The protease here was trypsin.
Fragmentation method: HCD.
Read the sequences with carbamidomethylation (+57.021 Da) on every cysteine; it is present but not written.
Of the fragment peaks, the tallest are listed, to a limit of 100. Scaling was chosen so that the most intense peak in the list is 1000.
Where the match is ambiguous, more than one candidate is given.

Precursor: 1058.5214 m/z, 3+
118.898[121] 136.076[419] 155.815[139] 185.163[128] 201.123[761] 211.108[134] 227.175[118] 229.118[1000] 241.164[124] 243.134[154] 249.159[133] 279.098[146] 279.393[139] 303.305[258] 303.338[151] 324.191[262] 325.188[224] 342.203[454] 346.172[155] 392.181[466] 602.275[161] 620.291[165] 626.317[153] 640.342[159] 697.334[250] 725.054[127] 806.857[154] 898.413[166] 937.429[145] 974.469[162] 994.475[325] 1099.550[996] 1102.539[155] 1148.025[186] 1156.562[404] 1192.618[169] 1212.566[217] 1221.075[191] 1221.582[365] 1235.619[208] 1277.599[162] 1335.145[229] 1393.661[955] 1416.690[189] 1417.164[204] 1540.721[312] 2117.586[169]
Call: EVLYDLENPINFSVFPGHQGGPHNHTIAA [90%]
Modifications: none
Formula: C144H209N39O43
Precursor mass error: +1.8 ppm
Matched intensity: 74%
Bond coverage: 13 of 28
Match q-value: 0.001
Specificity: one end was not made by the enzyme
Explained peaks:
mz,ion
136.076,Y immonium
201.123,a2
211.108,b2-H2O
229.118,b2
243.134,internal LE
279.098,internal YD
324.191,b3-H2O
325.188,internal NPI
342.203,b3
392.181,internal LYD
602.275,b5-H2O
620.291,b5
626.317,y6
697.334,y14++
974.469,y10
994.475,y19++
1099.550,y21++
1102.539,y11
1156.562,y22++
1212.566,y23-NH3++
1221.075,y23++
1221.582,y12-H2O
1335.145,y25++
1393.661,y14
1416.690,y26++
1540.721,y15